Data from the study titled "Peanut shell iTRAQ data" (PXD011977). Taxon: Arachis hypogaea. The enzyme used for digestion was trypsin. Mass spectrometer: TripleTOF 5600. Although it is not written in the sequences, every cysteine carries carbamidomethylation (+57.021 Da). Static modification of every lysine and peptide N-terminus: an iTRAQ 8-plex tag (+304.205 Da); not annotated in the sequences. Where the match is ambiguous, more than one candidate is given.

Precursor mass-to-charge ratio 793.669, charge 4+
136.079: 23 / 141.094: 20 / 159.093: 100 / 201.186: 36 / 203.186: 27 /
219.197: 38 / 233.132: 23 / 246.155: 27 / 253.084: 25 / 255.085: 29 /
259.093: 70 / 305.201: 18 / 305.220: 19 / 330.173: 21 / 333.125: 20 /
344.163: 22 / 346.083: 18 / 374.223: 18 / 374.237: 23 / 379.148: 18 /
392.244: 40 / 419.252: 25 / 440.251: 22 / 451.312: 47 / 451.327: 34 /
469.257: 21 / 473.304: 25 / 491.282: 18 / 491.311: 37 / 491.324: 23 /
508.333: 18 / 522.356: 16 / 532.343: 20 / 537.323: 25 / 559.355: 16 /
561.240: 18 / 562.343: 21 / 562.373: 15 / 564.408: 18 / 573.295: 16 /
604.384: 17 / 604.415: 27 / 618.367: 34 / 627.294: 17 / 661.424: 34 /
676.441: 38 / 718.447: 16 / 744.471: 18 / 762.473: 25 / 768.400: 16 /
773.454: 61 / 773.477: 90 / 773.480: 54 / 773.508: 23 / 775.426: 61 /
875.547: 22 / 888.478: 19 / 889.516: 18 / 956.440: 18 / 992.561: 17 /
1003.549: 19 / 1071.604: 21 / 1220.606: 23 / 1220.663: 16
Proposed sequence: SVIGTIDDDFVCATLDWWPPQK 0.90
Elemental formula: C131[13C]14H219N33[15N]2O42S | Measured neutral mass: 3170.647 Da
Fragment matches:
m/z 159.093: Imm-W
m/z 773.480: y(4)
m/z 451.312: y(1)
m/z 392.244: b(1)
m/z 676.441: y(3)
m/z 491.311: b(2)
m/z 661.424: b(4)
m/z 473.304: b(2)-H2O
m/z 762.473: b(5)
m/z 875.547: b(6)
m/z 562.343: y(2)-NH3